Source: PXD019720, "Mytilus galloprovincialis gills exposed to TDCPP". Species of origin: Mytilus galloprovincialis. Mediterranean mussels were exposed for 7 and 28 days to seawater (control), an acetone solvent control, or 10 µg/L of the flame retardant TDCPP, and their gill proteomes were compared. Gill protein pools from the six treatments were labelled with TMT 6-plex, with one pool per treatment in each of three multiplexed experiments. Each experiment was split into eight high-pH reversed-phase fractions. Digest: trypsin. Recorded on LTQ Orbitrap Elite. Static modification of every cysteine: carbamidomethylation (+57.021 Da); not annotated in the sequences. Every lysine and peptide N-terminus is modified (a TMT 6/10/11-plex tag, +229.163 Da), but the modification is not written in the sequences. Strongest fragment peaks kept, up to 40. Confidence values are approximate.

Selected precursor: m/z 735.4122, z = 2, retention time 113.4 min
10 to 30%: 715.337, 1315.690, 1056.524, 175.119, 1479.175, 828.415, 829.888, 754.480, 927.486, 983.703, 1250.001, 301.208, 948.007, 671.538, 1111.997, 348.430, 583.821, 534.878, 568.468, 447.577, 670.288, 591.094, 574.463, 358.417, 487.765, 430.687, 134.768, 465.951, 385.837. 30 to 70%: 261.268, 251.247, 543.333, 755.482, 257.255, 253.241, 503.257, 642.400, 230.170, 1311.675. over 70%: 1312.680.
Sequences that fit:
#1 ALEVLPDEQAR 0.99
Elemental formula: C61[13C]4H109N16[15N]O21 | Monoisotopic mass: 1468.8088 Da | Share of listed intensity explained: 34% | Bonds covered: 7 of 10 | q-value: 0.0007 | Protein: Pre-mRNA-splicing factor SYF1 (MGAL_10B063059, A0A8B6FIC5) | Taxon: Mytilus galloprovincialis | Observed mass: 1468.810 Da | Residues the ladder does not order: P6-D7, E8-A10
Fragment matches: {"175.119": "y1", "230.170": "cleaved tag", "301.208": "b1", "503.257": "y4", "543.333": "b3", "642.400": "b4", "715.337": "y6", "755.482": "b5", "828.415": "y7", "927.486": "y8", "1056.524": "y9"}